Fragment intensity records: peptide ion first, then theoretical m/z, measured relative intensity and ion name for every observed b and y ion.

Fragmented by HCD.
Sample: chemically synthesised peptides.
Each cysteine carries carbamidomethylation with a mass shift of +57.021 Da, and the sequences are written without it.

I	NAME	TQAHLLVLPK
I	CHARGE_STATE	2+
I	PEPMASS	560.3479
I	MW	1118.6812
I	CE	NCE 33
m/z, I(rel) (%), assignment
244.166, 100, y2
763.446, 41, b7
876.530, 31, b8
664.378, 27, b6
147.113, 25, y1
551.294, 21, b5
230.114, 16, b2
357.250, 11, y3
438.210, 11, b4
890.582, 10, y8
819.545, 8, y7
445.795, 6, y8(2+)
682.486, 5, y6
301.151, 5, b3
410.276, 5, y7(2+)
569.402, 4, y5
509.824, 4, y9(2+)
456.318, 2, y4
332.692, 2, b6(2+)
487.295, 2, b9(2+)

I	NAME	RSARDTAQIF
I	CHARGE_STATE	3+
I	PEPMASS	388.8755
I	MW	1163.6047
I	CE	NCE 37
m/z, I(rel) (%), assignment
166.086, 100, y1
443.728, 100, b8(2+)
293.656, 62, b5(2+)
379.699, 54, b7(2+)
344.180, 44, b6(2+)
478.266, 13, y4
758.390, 11, b7
236.143, 8, b4(2+)
886.449, 7, b8
315.178, 6, b3
279.170, 4, y2
687.353, 3, b6
471.279, 3, b4
244.140, 2, b2
158.092, 2, b3(2+)

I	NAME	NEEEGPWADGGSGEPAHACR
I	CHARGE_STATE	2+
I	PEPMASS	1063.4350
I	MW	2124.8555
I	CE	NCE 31
m/z, I(rel) (%), assignment
711.336, 100, y6
1098.474, 90, y11
1213.501, 58, y12
406.187, 40, y3
1284.539, 37, y13
244.093, 28, b2
784.339, 26, y15(2+)
543.246, 25, y4
812.850, 24, y16(2+)
897.400, 23, y8
1041.453, 21, y10
335.150, 12, y2
175.119, 12, y1
373.135, 11, b3
1567.671, 8, y15
984.432, 7, y9
1624.692, 7, y16
877.371, 7, y17(2+)

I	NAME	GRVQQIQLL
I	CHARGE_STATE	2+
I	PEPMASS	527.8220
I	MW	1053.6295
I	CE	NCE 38
m/z, I(rel) (%), assignment
569.315, 100, b5
810.458, 63, b7
682.399, 46, b6
441.257, 32, b4
245.186, 22, y2
285.161, 21, b5(2+)
132.102, 21, y1
214.130, 7, b2
221.132, 6, b4(2+)
313.198, 6, b3
341.703, 5, b6(2+)
923.542, 5, b8
405.733, 2, b7(2+)
462.275, 1, b8(2+)
373.245, 1, y3